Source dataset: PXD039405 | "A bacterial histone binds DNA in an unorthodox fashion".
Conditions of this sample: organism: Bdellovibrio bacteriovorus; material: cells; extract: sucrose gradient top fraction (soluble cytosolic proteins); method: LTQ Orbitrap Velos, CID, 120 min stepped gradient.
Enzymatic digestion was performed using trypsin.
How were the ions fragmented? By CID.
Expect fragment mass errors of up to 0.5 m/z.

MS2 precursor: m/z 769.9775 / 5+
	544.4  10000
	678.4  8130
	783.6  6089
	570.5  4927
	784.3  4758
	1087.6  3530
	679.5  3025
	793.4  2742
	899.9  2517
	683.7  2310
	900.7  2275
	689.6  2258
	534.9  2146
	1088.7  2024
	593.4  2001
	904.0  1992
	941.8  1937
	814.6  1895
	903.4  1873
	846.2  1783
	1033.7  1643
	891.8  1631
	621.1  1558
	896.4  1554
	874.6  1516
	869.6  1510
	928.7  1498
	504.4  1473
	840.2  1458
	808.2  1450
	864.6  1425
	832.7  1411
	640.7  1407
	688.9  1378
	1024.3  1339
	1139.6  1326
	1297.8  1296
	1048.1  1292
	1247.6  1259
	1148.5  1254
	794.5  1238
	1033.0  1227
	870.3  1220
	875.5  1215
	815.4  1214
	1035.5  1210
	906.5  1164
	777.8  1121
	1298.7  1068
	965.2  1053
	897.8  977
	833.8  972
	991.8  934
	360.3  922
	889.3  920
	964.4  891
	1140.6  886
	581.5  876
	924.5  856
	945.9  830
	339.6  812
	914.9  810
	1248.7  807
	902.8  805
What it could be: {"HNVIEIPAHGAPFDPSVHEALSSEATDQM[Oxidation]APGHIVR": "99%"}
Monoisotopic mass: 3844.8591 Da; Matched intensity: 32%; Bond coverage: 10 of 35; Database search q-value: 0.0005; Measured neutral mass: 3844.851 Da; Order not shown by the fragments: H1-E5, I6-A8, H9-G10, A11-D14, P15-V17, E19-L21, S22-Q28, M29-A30, G32-R36
Matched peaks: 534.9 b10 2+, 570.5 b11 2+ or y10 2+, 581.5 y5, 593.4 b5, 678.4 y6, 679.5 y6 iso1, 783.6 y22 3+, 808.2 y15 2+, 874.6 b8, 891.8 b17 2+, 896.4 y8, 903.4 y25 3+ or b26 3+, 964.4 y18 2+, 1033.0 y19 2+, 1139.6 y10 or b11